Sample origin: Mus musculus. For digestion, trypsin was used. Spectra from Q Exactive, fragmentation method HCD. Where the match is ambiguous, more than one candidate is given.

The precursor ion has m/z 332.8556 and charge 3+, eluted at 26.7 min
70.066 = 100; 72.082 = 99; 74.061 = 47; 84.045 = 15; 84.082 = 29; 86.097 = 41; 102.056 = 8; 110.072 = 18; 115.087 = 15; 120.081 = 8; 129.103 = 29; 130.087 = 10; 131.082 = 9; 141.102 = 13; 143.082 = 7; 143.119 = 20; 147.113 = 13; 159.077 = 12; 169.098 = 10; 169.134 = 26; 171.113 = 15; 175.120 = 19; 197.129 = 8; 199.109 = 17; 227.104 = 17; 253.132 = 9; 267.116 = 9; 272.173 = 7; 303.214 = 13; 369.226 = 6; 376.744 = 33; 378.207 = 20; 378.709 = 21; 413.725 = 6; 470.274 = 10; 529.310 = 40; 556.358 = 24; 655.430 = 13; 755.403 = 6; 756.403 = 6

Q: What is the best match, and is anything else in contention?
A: VAAPEPEKR (very high, 99%)

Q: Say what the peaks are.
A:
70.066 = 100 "immonium P"; 72.082 = 99 "immonium V"; 74.061 = 47 "unknown"; 84.045 = 15 "immonium E-H2O"; 84.082 = 29 "immonium K-NH3"; 86.097 = 41 "unknown"; 102.056 = 8 "immonium E"; 110.072 = 18 "unknown"; 115.087 = 15 "internal AA-CO"; 120.081 = 8 "unknown"; 129.103 = 29 "unknown"; 130.087 = 10 "unknown"; 131.082 = 9 "unknown"; 141.102 = 13 "internal AP-CO"; 143.082 = 7 "internal AA"; 143.119 = 20 "a2"; 147.113 = 13 "unknown"; 159.077 = 12 "unknown"; 169.098 = 10 "internal AP"; 169.134 = 26 "unknown"; 171.113 = 15 "b2"; 175.120 = 19 "y1"; 197.129 = 8 "unknown"; 199.109 = 17 "internal PE-CO"; 227.104 = 17 "internal PE"; 253.132 = 9 "unknown"; 267.116 = 9 "unknown"; 272.173 = 7 "unknown"; 303.214 = 13 "y2"; 369.226 = 6 "unknown"; 376.744 = 33 "unknown"; 378.207 = 20 "y6++"; 378.709 = 21 "unknown"; 413.725 = 6 "y7++"; 470.274 = 10 "unknown"; 529.310 = 40 "y4"; 556.358 = 24 "unknown"; 655.430 = 13 "unknown"; 755.403 = 6 "y6"; 756.403 = 6 "unknown"

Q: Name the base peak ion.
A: m/z 70.066 = immonium P; the immonium ion of proline.

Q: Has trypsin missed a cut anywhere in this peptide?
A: After K8; 1 in total.